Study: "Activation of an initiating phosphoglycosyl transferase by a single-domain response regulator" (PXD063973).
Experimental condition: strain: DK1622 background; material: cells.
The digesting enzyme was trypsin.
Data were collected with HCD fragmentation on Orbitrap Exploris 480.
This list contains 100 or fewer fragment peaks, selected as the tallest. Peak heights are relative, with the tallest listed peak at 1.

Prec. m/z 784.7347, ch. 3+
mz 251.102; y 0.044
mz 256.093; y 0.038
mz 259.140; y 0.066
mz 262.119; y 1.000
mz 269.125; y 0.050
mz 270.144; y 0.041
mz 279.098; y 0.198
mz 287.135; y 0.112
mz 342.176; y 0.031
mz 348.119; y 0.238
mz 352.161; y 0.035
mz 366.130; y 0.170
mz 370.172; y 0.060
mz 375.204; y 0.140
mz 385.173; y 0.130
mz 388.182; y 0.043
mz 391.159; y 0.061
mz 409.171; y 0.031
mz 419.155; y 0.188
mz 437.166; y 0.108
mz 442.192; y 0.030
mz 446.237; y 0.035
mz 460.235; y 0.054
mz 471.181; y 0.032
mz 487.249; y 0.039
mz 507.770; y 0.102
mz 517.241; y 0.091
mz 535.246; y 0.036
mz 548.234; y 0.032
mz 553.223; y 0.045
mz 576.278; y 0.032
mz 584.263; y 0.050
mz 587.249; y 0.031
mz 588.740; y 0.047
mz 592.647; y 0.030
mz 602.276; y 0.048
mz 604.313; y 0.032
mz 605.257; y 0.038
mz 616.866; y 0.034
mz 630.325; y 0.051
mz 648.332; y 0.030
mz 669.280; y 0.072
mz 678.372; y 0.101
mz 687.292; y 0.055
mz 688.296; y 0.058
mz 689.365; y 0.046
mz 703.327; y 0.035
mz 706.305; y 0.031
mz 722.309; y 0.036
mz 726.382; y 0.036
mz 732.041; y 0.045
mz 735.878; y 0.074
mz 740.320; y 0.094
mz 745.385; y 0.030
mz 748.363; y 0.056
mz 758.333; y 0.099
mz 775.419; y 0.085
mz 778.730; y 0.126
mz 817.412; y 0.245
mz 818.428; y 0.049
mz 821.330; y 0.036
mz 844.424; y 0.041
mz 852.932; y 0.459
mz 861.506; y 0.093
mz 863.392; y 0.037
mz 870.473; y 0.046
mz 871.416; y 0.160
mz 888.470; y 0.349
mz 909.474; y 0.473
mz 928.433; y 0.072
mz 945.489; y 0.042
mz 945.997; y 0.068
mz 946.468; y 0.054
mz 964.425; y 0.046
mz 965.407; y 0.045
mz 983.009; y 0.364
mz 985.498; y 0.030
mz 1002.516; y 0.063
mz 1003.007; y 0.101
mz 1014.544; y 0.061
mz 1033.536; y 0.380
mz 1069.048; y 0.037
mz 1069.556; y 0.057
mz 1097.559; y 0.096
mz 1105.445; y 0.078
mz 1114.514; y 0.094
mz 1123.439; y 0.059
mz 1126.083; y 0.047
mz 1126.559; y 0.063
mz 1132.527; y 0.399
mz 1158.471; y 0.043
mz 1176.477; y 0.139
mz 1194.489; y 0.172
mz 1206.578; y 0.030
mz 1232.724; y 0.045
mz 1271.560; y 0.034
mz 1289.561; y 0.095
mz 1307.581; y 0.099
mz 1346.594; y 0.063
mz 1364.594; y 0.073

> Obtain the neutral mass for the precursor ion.
A neutral mass of 2351.182 Da follows from (m/z − 1.00728) × 3.

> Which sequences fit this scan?
TGGATFLAYDLIDKAPEERER
Posterior probability: 0.99

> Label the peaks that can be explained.
* 909.474 = y15 2+
* 852.932 = y14 2+
* 1033.536 = y17 2+
* 983.009 = y16 2+
* 817.412 = y13 2+
* 778.730 = p-H2O 3+
* 287.135 = b4
* 507.770 = y8 2+
* 678.372 = y11 2+
* 1097.559 = y19 2+
* 517.241 = b6-H2O
* 735.878 = y12 2+
* 259.140 = a4
* 1014.544 = y8
* 370.172 = b5-H2O
* 1069.556 = y18 2+ iso1
* 630.325 = b7-H2O
* 269.125 = b4-H2O
* 1126.083 = y20 2+
* 732.041 = y19 3+
* 388.182 = b5
* 844.424 = y14-NH3 2+
* 1069.048 = y18 2+
* 535.246 = b6
* 648.332 = b7